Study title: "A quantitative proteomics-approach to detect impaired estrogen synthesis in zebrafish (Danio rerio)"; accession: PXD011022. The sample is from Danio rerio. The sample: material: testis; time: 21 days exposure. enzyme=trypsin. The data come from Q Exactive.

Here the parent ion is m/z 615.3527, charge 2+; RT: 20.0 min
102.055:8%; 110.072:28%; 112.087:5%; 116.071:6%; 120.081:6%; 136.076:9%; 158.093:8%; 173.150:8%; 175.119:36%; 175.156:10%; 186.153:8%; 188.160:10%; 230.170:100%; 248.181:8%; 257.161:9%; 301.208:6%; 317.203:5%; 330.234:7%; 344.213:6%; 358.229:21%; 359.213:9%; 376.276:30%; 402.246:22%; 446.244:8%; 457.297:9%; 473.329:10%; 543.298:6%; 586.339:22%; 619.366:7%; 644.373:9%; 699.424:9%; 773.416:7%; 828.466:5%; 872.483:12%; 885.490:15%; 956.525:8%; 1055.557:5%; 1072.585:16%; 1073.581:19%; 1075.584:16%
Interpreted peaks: [(175.119, "y(1)"), (402.246, "y(4)"), (644.373, "y(6)"), (773.416, "y(7)"), (872.483, "y(8)"), (358.229, "b(1)"), (457.297, "b(2)"), (586.339, "b(3)"), (699.424, "b(4)"), (828.466, "b(5)"), (885.490, "b(6)"), (956.525, "b(7)"), (158.093, "y(1)-NH3"), (257.161, "y(2)-NH3"), (330.234, "a(1)"), (102.055, "immonium E"), (112.087, "immonium R-NH3"), (230.170, "whole tag")]
Shortlist:
1. [+229.1629]-QVEIEGAVR	0.98
Modifications: a TMT 6/10/11-plex tag on the N-terminus; Theoretical neutral mass: 1228.6978 Da; Precursor error: -5.7 ppm; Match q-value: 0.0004; Observed mass: 1228.691 Da; Order not fixed by the main ion series: none